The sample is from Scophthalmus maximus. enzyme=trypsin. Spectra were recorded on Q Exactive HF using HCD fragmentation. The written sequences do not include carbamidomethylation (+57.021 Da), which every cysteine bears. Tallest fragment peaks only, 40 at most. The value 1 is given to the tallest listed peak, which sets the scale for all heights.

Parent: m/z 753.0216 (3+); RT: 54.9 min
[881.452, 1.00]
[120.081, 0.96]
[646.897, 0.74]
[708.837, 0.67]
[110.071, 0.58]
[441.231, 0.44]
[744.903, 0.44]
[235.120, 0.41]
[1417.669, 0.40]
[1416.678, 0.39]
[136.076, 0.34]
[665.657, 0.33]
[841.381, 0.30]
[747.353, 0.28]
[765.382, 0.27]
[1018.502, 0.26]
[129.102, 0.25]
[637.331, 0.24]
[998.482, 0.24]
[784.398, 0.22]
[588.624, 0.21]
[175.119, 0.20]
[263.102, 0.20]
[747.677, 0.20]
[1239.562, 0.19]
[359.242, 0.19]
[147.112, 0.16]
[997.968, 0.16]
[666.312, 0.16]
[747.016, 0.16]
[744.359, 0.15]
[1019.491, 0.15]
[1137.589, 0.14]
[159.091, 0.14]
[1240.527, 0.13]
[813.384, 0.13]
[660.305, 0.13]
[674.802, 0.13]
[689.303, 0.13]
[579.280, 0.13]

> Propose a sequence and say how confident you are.
1. FDSGSPHLPWDHPFYDIAR (confidence 99%)

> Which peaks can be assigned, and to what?
175.119 y1 +R, 359.242 y3 +IA, 637.331 y5 +YD, 784.398 y6 +F, 881.452 y7 +P, 441.231 y7^2, 1018.502 y8 +H, 660.305 y10^2 +WD, 1416.678 y11 +P, 708.837 y11^2, 765.382 y12^2 +L, 997.968 y17^2, 665.657 y17^3, 263.102 b2 +FD, 841.381 b8, 1239.562 b11 +PWD, 813.384 a8, 747.016 p-H2O^3, 747.353 p-NH3^3, 235.120 internal PH, 110.071 imm H, 120.081 imm F, 136.076 imm Y, 159.091 imm W, 1417.669 y11 isotope